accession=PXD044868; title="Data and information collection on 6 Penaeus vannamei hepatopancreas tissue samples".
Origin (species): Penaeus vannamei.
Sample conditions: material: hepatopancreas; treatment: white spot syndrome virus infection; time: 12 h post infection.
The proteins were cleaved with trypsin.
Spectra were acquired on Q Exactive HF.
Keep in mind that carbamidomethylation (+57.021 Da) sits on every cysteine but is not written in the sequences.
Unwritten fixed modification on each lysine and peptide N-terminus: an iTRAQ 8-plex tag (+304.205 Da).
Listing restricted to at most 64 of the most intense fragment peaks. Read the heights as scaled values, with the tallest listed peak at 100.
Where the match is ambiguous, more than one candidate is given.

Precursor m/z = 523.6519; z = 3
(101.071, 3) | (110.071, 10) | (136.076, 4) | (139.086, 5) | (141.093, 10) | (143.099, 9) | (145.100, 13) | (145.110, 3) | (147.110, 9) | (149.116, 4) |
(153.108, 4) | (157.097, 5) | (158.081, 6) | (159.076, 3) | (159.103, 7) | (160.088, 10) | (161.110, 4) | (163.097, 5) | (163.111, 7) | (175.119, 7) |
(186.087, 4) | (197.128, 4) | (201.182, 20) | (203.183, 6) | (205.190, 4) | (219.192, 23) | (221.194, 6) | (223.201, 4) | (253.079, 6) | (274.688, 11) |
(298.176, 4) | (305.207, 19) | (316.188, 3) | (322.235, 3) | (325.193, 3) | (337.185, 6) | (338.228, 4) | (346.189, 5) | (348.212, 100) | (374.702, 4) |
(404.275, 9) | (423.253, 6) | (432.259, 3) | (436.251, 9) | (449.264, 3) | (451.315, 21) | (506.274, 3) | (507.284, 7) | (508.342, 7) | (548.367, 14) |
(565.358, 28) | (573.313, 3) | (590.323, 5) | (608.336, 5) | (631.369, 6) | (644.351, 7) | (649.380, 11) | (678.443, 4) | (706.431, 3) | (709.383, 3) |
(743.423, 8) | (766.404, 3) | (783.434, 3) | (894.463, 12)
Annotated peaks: y1 = 451.315, y2 = 548.367, y2++ = 274.688, y4 = 706.431, b2 = 449.264, b4 = 649.380, b4-H2O = 631.369
Candidate sequences:
1. SGVTITASPK	0.75
2. none of these	0.25
Measured neutral mass: 1567.934 Da